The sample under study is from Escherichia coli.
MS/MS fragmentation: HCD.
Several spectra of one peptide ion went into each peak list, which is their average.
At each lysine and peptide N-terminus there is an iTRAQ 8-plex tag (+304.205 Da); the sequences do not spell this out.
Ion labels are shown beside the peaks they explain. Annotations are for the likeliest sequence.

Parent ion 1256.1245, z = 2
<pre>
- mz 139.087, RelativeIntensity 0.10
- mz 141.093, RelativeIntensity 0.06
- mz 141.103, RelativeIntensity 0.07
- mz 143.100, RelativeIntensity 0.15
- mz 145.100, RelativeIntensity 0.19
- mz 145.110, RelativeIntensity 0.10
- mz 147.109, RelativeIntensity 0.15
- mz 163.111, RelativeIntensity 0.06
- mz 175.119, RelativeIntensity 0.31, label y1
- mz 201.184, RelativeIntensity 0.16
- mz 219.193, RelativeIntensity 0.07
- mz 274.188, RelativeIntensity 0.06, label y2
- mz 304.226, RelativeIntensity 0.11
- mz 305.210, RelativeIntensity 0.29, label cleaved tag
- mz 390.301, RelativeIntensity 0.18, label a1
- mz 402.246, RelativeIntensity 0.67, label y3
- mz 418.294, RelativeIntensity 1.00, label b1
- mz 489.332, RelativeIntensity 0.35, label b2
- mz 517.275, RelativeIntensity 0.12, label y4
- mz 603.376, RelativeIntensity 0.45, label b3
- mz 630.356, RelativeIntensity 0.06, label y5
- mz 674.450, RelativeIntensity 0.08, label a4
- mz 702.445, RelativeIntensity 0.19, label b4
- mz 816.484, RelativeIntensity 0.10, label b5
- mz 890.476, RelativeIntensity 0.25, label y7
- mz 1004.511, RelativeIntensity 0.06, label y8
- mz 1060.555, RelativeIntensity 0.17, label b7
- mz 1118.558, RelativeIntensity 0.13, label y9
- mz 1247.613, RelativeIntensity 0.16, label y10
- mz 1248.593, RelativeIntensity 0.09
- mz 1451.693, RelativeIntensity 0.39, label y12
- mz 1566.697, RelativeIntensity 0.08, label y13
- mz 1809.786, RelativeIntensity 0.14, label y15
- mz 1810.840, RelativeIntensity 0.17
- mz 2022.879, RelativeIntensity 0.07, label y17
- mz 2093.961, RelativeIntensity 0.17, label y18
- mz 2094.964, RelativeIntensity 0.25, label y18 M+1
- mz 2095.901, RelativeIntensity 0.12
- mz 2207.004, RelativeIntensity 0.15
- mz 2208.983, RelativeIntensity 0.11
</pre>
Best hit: IANVNEDGFENNPYLDQVR - 99%
Mods: only the fixed ones
Cleavages seen: 16 of 18
Organism: Escherichia coli